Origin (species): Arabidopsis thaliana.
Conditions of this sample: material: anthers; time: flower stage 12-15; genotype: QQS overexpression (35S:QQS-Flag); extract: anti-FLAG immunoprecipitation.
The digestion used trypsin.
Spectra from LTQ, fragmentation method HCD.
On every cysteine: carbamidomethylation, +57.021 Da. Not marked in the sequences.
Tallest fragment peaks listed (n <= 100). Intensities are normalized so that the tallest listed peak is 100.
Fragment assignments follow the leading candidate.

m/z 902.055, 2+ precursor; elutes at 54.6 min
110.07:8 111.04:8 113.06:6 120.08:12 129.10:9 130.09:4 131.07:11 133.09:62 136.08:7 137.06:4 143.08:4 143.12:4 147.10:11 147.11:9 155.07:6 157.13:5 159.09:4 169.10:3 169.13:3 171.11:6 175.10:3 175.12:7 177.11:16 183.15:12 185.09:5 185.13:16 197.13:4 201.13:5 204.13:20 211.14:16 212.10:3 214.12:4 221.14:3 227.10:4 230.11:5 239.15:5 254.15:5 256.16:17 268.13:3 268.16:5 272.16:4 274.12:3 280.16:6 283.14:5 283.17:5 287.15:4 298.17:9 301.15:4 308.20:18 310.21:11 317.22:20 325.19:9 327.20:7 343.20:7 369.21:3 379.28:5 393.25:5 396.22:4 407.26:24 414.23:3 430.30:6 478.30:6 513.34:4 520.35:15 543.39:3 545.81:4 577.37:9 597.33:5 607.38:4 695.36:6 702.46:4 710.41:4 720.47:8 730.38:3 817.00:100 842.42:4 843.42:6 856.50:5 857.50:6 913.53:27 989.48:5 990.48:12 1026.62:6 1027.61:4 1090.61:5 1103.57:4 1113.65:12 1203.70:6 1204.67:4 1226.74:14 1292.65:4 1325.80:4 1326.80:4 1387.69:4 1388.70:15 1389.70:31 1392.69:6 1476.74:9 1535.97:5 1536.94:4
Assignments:
147.11  y1 +K
204.13  y2 +G
317.22  y3 +L
430.30  y4 +I
543.39  y5 +L
913.53  y9
1026.62  y10 +L
1113.65  y11 +S
1226.74  y12 +I
1325.80  y13 +V
817.00  y16^2 +PPL
171.11  b2 +VA
268.16  b3 +P
478.30  b5 +PL
577.37  b6 +V
129.10  y1-H2O
130.09  y1-NH3
143.12  a2
280.16  internal SLP-H2O
298.17  internal SLP
308.20  internal PPL
310.21  internal PLV
407.26  internal PPLV
520.35  internal PPLVI
597.33  internal PSGELI
607.38  internal PPLVIS
1326.80  y13 iso1
Candidate: VAPPLVISLPSGELILGK (0.99)
Modified residues: none | Calculated mass: 1802.0917 Da | Backbone bonds with an ion: 12 of 17 | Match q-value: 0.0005 | Neutral mass: 1802.095 Da